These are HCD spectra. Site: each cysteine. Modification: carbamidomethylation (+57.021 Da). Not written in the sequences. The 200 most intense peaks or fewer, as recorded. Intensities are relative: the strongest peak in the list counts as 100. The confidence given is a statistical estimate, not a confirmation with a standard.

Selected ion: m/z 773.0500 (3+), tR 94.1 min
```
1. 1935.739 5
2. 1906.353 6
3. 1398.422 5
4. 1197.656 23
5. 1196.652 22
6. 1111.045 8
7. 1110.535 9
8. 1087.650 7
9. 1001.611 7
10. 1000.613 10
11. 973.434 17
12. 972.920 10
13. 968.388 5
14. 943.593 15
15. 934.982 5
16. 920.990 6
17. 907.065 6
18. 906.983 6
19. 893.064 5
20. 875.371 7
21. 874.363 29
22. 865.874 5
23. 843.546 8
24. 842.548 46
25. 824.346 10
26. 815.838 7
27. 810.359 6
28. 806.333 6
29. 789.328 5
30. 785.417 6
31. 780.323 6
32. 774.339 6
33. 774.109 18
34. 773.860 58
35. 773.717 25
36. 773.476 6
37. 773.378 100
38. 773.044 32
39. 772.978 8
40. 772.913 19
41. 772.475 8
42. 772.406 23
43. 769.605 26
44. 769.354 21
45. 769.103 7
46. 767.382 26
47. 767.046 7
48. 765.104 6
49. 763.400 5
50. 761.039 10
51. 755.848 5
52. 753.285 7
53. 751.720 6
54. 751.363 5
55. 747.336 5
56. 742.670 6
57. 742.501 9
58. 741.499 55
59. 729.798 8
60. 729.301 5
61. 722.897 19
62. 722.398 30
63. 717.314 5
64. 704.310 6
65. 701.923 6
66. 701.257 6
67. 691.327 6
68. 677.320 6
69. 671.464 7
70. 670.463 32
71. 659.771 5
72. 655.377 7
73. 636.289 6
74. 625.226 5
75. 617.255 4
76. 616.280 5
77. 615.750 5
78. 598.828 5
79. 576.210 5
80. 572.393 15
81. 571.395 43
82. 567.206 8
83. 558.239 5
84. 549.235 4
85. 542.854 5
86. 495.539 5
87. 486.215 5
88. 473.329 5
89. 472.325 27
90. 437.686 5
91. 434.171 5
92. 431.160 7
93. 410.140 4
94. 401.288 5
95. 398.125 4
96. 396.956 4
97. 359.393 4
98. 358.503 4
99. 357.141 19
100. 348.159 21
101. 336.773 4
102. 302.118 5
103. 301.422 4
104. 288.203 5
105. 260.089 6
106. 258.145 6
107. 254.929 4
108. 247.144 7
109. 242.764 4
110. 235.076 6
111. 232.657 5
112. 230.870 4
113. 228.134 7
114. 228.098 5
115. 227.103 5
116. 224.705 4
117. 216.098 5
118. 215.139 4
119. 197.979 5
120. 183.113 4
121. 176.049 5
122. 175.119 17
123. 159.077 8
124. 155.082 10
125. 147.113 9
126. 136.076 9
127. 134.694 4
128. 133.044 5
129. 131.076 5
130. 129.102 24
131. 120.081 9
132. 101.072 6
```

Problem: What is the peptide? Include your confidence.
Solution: PGM[+15.9949]EGKEEPGSDSGTTAVVALIR (0.99)

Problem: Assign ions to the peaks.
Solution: b2 at 155.082 | internal GT at 159.077 | y1 at 175.119 | internal EP at 227.103 | internal KE at 258.145 | internal GSD at 260.089 | y2 at 288.203 | b3 at 302.118 | internal PGSD at 357.141 | y3 at 401.288 | b4 at 431.160 | b8 2+ at 437.686 | y4 at 472.325 | y4 isotope at 473.329 | b9 2+ at 486.215 | b11-H2O 2+ at 549.235 | b11 2+ at 558.239 | y5 at 571.395 | y5 isotope at 572.393 | b12 2+ at 615.750 | b6 at 616.280 | y6 at 670.463 | y6 isotope at 671.464 | y15 2+ at 722.398 | y15 2+ isotope at 722.897 | b15-H2O 2+ at 729.301 | b15-H2O 2+ isotope at 729.798 | y7 at 741.499 | y7 isotope at 742.501 | precursor-CH4SO 3+ at 751.720 | precursor-H2O 3+ at 767.046 | precursor-NH3 3+ at 767.382 | b8-CH4SO at 810.359 | b17-NH3 2+ at 815.838 | b17 2+ at 824.346 | y8 at 842.548 | y8 isotope at 843.546 | b8 at 874.363 | b8 isotope at 875.371 | y9 at 943.593 | y10 at 1000.613 | y10 isotope at 1001.611 | y11 at 1087.650

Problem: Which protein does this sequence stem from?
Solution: Protein phosphatase 1G (PPM1G, O15355), residues 315 to 337.

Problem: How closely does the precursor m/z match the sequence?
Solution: The m/z calculates to 773.0495, so the error is +0.6 ppm.

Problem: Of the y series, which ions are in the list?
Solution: y1, y2, y3, y4, y5, y6, y7, y8, y9, y10, y11 and y15.

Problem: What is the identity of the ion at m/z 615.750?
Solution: The peak at m/z 615.750 comes from b12 2+, that is, the first 12 residues (PGMEGKEEPGSD), charge 2+.